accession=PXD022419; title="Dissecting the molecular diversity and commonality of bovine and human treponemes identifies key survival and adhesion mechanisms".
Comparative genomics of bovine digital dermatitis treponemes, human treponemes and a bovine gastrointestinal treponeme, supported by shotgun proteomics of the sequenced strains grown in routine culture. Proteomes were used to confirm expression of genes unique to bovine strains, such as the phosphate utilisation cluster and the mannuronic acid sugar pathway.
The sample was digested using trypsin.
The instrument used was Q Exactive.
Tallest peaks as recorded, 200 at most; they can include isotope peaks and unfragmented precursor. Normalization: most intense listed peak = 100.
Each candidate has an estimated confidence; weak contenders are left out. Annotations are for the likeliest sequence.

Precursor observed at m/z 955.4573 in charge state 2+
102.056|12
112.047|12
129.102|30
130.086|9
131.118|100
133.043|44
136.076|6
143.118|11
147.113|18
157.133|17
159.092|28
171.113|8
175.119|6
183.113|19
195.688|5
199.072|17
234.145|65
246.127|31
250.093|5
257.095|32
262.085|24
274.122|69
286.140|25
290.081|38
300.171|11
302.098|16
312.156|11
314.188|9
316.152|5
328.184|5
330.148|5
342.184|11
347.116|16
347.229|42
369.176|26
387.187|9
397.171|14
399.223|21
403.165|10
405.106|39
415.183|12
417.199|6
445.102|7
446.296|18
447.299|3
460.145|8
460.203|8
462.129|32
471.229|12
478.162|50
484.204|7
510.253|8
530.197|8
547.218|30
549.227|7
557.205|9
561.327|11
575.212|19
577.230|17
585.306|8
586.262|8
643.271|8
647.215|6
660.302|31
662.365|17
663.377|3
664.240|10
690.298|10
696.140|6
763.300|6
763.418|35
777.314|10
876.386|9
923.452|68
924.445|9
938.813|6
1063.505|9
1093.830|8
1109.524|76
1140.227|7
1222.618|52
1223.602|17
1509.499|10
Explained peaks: 147.113 y1+ +K, 234.145 y2+ +S, 347.229 y3+ +L, 446.296 y4+ +V, 561.327 y5+ +D, 662.365 y6+ +T, 763.418 y7+ +T, 923.452 y8+ +C(cam), 1109.524 y9+ +W, 1222.618 y10+ +L, 274.122 b2+ +LC(cam), 403.165 b3+ +E, 575.212 b5+ +DG, 129.102 y1-H2O+, 130.086 y1-NH3+, 557.205 b5-H2O+, 246.127 a2+, 547.218 a5+, 286.140 DGI internal, 302.098 EDG internal, 316.152 TDV internal, 399.223 DGIL internal, 405.106 C(cam)ED internal, 415.183 EDGI internal, 417.199 TTDV internal, 460.203 LWC(cam) internal, 462.129 C(cam)EDG internal, 478.162 C(cam)TTD internal, 102.056 imm E, 133.043 imm C(cam), 159.092 imm W, 447.299 y4+ iso1
Leading candidate: LC(cam)EDGILWC(cam)TTDVLSK
Confidence: 99%
Molecular formula: C82H132N20O28S2 | Calculated monoisotopic mass: 1908.8961 Da | Explained intensity: 57% | Bonds covered: 13 of 15 | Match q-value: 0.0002 | From protein: Glycine dehydrogenase subunit 1 (gcvP1, S5ZVJ8) | Precursor neutral mass: 1908.900 Da | Order not shown by the fragments: L1-C2, D4-G5